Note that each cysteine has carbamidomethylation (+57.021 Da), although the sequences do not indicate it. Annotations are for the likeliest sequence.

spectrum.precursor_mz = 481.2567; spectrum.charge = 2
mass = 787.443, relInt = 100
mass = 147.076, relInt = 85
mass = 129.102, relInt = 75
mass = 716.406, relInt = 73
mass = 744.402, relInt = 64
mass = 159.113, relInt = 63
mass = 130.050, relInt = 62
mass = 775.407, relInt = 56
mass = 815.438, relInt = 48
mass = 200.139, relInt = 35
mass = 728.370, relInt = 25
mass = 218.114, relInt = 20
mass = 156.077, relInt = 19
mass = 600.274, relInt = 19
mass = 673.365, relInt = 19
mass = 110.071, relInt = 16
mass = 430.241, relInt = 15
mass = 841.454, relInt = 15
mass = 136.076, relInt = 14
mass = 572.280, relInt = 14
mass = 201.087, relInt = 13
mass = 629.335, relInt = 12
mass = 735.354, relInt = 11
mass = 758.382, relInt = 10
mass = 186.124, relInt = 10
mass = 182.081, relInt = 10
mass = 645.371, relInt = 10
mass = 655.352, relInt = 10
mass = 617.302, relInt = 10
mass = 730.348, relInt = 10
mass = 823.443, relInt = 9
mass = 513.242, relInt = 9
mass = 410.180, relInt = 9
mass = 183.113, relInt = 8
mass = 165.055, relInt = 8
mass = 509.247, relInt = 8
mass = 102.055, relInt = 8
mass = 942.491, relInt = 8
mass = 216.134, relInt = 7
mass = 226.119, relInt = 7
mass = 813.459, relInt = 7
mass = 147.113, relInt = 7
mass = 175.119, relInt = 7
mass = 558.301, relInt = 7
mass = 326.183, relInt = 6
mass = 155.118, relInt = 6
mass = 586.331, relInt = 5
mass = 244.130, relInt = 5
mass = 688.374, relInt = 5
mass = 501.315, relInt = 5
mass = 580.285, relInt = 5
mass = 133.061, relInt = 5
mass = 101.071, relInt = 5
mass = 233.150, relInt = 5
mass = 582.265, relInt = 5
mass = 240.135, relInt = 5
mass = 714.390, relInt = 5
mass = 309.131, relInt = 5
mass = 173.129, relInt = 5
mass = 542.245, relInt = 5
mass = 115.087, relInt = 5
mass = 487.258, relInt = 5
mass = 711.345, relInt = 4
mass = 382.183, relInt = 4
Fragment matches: 787.443 (a9), 147.076 (y1), 716.406 (a8), 744.402 (b8), 159.113 (a2), 130.050 (y1-NH3), 775.407 (y8), 815.438 (b9), 218.114 (y2), 673.365 (b7), 430.241 (b4), 201.087 (y2-NH3), 758.382 (y8-NH3), 645.371 (a7), 655.352 (b7-H2O), 226.119 (VGS-H2O internal), 586.331 (b6), 244.130 (VGS internal), 688.374 (y7), 101.071 (Q immonium)
Shortlist:
#1 SVSRVGSAAQ 99%
Modifications: none; Calculated monoisotopic mass: 960.4989 Da; Share of listed intensity explained: 59%; From protein: ATP synthase subunit alpha, mitochondrial (atp-1, Q9XXK1); Species: Caenorhabditis elegans; Precursor neutral mass: 960.499 Da; Specificity: one end was not made by the enzyme

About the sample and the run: The sample material stems from Caenorhabditis elegans. Sample details: strain: syp-4::ha(ie29); gfp::cosa-1(meIs8); genotype: HA-tagged SYP-4, GFP-tagged COSA-1; material: meiotic nuclei from germline; time: young adult (48 hours after L1); medium: peptone-enriched nematode growth medium with E. coli OP50; treatment: bait: anti-HA antibody (SYP-4::HA); extract: anti-HA immunoprecipitation, in-gel digestion. Proteolysis: chymotrypsin.